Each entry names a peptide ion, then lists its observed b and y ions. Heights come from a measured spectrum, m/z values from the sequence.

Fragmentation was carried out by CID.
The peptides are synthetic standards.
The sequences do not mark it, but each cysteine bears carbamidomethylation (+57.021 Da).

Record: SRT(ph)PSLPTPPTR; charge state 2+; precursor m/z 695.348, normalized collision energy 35
244.140 3 b_2
373.219 2 y_3
391.232 1 y_7²⁺
410.192 2 b_7²⁺
425.154 38 b_3
470.272 20 y_4
483.274 2 y_9²⁺
509.242 2 b_9²⁺
522.207 2 b_4
557.768 2 b_10²⁺
571.320 2 y_5
573.781 1 y_10²⁺
608.292 2 b_11²⁺
609.239 5 b_5
651.832 5 y_11²⁺
668.373 36 y_6
722.323 4 b_6
781.457 11 y_7
868.489 2 y_8
920.424 5 b_8
965.541 100 y_9
1146.555 1 y_10
1215.577 1 b_11

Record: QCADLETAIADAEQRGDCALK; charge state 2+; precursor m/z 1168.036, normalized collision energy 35
475.161 2 b_4
491.265 38 y_4
588.245 2 b_5
663.313 3 y_6
717.287 3 b_6
759.372 7 y_14²⁺
809.896 19 y_15²⁺
818.335 7 b_7
819.414 9 y_7
836.883 3 b_15²⁺
865.394 5 b_16²⁺
874.418 5 y_16²⁺
889.372 3 b_8
922.908 5 b_17²⁺
930.960 100 y_17²⁺
947.473 17 y_8
988.473 5 y_18²⁺
1002.456 5 b_9
1023.992 10 y_19²⁺
1038.442 7 b_19²⁺
1076.515 9 y_9
1094.984 26 b_20²⁺
1104.007 22 y_20²⁺
1147.552 88 y_10
1188.520 7 b_11
1262.579 16 y_11
1333.616 33 y_12
1388.600 2 b_13
1446.701 17 y_13
1517.738 7 y_14
1618.785 12 y_15
1747.828 5 y_16
1844.808 5 b_17
1860.912 7 y_17

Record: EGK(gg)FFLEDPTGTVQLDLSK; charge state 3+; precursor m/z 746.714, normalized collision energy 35
234.145 5 y_2
347.229 9 y_3
352.203 2 y_6²⁺
401.737 3 y_7²⁺
429.209 9 b_3
452.261 2 y_8²⁺
462.256 19 y_4
480.772 4 y_9²⁺
483.240 3 b_7²⁺
531.295 2 y_10²⁺
540.753 7 b_8²⁺
575.340 24 y_5
576.278 12 b_4
579.822 100 y_11²⁺
589.280 4 b_9²⁺
637.335 64 y_12²⁺
639.804 12 b_10²⁺
668.314 10 b_11²⁺
701.857 23 y_13²⁺
703.398 63 y_6
718.838 11 b_12²⁺
723.346 14 b_5
758.399 17 y_14²⁺
768.372 14 b_13²⁺
802.467 29 y_7
831.933 20 y_15²⁺
836.430 16 b_6
888.944 14 b_15²⁺
903.515 16 y_8
905.467 7 y_16²⁺
946.457 4 b_16²⁺
960.536 31 y_9
965.473 21 b_7
1002.999 6 b_17²⁺
1026.536 2 y_17²⁺
1046.515 7 b_18²⁺
1055.047 2 y_18²⁺
1061.584 10 y_10
1080.500 41 b_8
1158.636 18 y_11
1273.663 5 y_12
1278.600 2 b_10
1402.706 1 y_13

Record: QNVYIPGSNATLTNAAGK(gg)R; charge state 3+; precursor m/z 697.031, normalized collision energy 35
243.109 1 b_2
342.177 2 b_3
474.278 4 y_3
545.315 5 y_4
616.353 3 y_5
618.325 5 b_5
659.347 3 y_12²⁺
687.858 3 y_13²⁺
730.395 3 y_6
736.384 100 y_14²⁺
792.926 13 y_15²⁺
831.443 5 y_7
874.458 12 y_16²⁺
923.992 5 y_17²⁺
944.527 2 y_8
1045.575 1 y_9
1116.612 3 y_10

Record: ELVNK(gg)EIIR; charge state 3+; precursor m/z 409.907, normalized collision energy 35
175.119 7 y_1
201.147 11 y_3²⁺
243.134 2 b_2
265.668 3 y_4²⁺
288.203 100 y_2
349.695 1 b_5²⁺
386.737 41 y_5²⁺
401.287 88 y_3
443.759 54 y_6²⁺
456.245 5 b_4
470.759 3 b_7²⁺
493.293 22 y_7²⁺
530.330 50 y_4

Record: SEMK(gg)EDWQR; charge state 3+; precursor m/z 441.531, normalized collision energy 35
175.119 2 y_1
217.082 15 b_2
245.132 2 y_3²⁺
295.634 3 b_4²⁺
302.646 2 y_4²⁺
303.178 9 y_2
348.122 2 b_3
360.155 3 b_5²⁺
367.167 1 y_5²⁺
417.669 10 b_6²⁺
488.236 12 y_6²⁺
489.257 11 y_3
510.708 3 b_7²⁺
553.756 100 y_7²⁺
590.260 2 b_4
604.284 12 y_4
618.277 4 y_8²⁺
719.303 1 b_5
733.326 2 y_5

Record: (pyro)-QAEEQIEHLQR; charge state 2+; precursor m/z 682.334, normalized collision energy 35
303.178 16 y_2
312.119 13 b_3
398.227 2 y_6²⁺
416.262 33 y_3
441.162 25 b_4
462.257 8 y_7²⁺
526.778 11 y_8²⁺
553.320 100 y_4
569.220 26 b_5
591.299 4 y_9²⁺
626.818 2 y_10²⁺
795.447 51 y_6
811.347 4 b_7
923.506 11 y_7
948.406 25 b_8
1052.548 2 y_8
1061.490 15 b_9
1189.548 14 b_10

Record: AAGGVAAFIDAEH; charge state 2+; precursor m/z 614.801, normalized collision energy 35
257.124 8 b_4
285.119 8 y_2
356.156 38 y_3
401.690 3 y_7²⁺
427.230 21 b_6
437.209 1 y_8²⁺
471.183 23 y_4
486.743 3 y_9²⁺
498.267 22 b_7
515.254 3 y_10²⁺
543.764 9 y_11²⁺
579.283 6 y_12²⁺
584.267 30 y_5
645.336 13 b_8
731.336 49 y_6
758.420 13 b_9
802.373 48 y_7
873.446 100 b_10
944.484 2 b_11
972.479 6 y_9
1029.500 2 y_10
1073.526 2 b_12
1086.521 5 y_11

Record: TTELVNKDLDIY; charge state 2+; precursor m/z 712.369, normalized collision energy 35
295.165 6 y_2
332.145 2 b_3
410.192 2 y_3
445.229 4 b_4
507.777 5 b_9²⁺
544.298 9 b_5
565.290 67 b_10²⁺
621.832 100 b_11²⁺
658.341 3 b_6
766.398 2 y_6
786.436 3 b_7
880.441 10 y_7
901.463 4 b_8
979.509 4 y_8
1014.547 11 b_9
1092.594 1 y_9
1129.573 58 b_10
1242.658 9 b_11

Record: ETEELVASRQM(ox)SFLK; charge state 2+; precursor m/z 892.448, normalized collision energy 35
260.197 7 y_2
407.265 13 y_3
494.297 27 y_4
542.284 7 y_9²⁺
591.819 7 y_10²⁺
602.267 20 b_5
641.333 13 y_5
645.803 7 b_11²⁺
648.361 67 y_11²⁺
689.319 7 b_12²⁺
701.335 20 b_6
712.882 60 y_12²⁺
762.854 20 b_13²⁺
769.391 27 y_6
772.372 20 b_7
777.403 27 y_13²⁺
819.396 27 b_14²⁺
827.927 73 y_14²⁺
859.404 40 b_8
925.492 20 y_7
1012.524 53 y_8
1015.505 40 b_9
1083.562 100 y_9
1143.564 33 b_10
1182.630 47 y_10
1290.599 33 b_11
1295.714 20 y_11
1377.631 20 b_12
1524.700 47 b_13
1637.784 53 b_14

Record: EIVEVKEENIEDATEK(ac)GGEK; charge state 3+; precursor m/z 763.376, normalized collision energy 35
243.134 5 b_2
276.155 6 y_2
333.177 13 y_3
342.202 9 b_3
345.177 1 y_6²⁺
390.198 57 y_4
395.701 12 y_7²⁺
414.229 6 b_7²⁺
431.219 8 y_8²⁺
471.245 9 b_4
478.750 1 b_8²⁺
488.733 20 y_9²⁺
535.772 13 b_9²⁺
553.254 29 y_10²⁺
560.304 72 y_5
570.313 20 b_5
592.314 21 b_10²⁺
609.796 16 y_11²⁺
656.835 38 b_11²⁺
666.818 11 y_12²⁺
689.346 72 y_6
698.408 10 b_6
714.349 46 b_12²⁺
731.339 15 y_13²⁺
749.867 45 b_13²⁺
790.394 100 y_7
795.860 8 y_14²⁺
800.391 35 b_14²⁺
827.451 5 b_7
859.908 24 y_15²⁺
861.431 34 y_8
864.912 14 b_15²⁺
909.442 26 y_16²⁺
949.965 62 b_16²⁺
956.494 12 b_8
973.963 49 y_17²⁺
976.458 70 y_9
978.476 21 b_17²⁺
1006.987 45 b_18²⁺
1023.497 100 y_18²⁺
1070.536 35 b_9
1071.508 73 b_19²⁺
1080.039 3 y_19²⁺
1105.501 52 y_10
1183.620 18 b_10
1218.585 2 y_11
1312.663 9 b_11
1427.690 4 b_12
1498.727 2 b_13
1599.775 2 b_14
1728.817 3 b_15

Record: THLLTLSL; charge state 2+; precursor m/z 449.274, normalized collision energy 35
132.102 15 y_1
219.134 78 y_2
233.145 1 b_4²⁺
239.114 3 b_2
332.218 12 y_3
340.211 2 b_6²⁺
352.198 6 b_3
383.727 41 b_7²⁺
433.266 25 y_4
465.282 25 b_4
546.350 3 y_5
566.330 18 b_5
659.434 3 y_6
679.414 100 b_6
766.446 96 b_7